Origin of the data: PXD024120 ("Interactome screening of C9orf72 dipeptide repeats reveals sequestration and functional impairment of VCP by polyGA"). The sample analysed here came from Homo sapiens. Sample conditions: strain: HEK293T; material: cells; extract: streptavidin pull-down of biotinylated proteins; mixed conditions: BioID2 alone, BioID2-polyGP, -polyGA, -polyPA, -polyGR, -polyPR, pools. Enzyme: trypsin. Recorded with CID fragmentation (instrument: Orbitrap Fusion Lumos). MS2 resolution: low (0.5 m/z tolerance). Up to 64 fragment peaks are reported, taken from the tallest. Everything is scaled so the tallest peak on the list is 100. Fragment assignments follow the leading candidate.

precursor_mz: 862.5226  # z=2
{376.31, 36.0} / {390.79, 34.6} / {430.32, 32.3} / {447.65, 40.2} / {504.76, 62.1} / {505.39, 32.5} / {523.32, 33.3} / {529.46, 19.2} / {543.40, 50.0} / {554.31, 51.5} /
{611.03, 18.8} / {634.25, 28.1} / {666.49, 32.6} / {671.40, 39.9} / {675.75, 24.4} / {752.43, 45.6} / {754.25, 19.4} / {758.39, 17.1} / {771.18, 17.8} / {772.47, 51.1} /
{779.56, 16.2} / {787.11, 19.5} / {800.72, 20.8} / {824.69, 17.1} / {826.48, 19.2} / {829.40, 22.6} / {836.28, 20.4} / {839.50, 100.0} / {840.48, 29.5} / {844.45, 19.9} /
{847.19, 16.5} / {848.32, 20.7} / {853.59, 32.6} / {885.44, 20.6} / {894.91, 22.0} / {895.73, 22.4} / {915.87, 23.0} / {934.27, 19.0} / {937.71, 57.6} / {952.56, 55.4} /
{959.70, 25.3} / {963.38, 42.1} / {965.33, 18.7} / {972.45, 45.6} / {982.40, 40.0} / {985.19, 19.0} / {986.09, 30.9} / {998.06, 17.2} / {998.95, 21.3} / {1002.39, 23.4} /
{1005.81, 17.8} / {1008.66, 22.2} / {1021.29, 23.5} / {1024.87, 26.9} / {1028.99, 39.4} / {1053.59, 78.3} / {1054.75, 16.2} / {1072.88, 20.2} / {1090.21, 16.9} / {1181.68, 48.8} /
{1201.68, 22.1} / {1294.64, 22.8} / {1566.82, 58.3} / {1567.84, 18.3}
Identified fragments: 376.31 = y(1), 523.32 = y(2), 752.43 = y(4), 839.50 = y(5), 952.56 = y(6), 1053.59 = y(7), 1181.68 = y(8), 1294.64 = y(9), 430.32 = b(2), 543.40 = b(3), 671.40 = b(4), 772.47 = b(5), 885.44 = b(6), 972.45 = b(7), 1201.68 = b(9), 505.39 = y(2)-H2O, 853.59 = precursor-H2O++, 840.48 = y(5) isotope, 1054.75 = y(7) isotope
Match: [TMT6plex]-SLLQTLSTQFK[TMT6plex]
Chance of being right: 99%
Formula: C73[13C]8H136N16[15N]2O22
Theoretical neutral mass: 1723.0286 Da
Matched intensity: 40%
Protein match: Myb-binding protein 1A (MYBBP1A, Q9BQG0)
Residues: 519-529
Species: Homo sapiens
Peptide ends: one end was not made by the enzyme
Stretches of unproven order: S1-L2, T8-Q9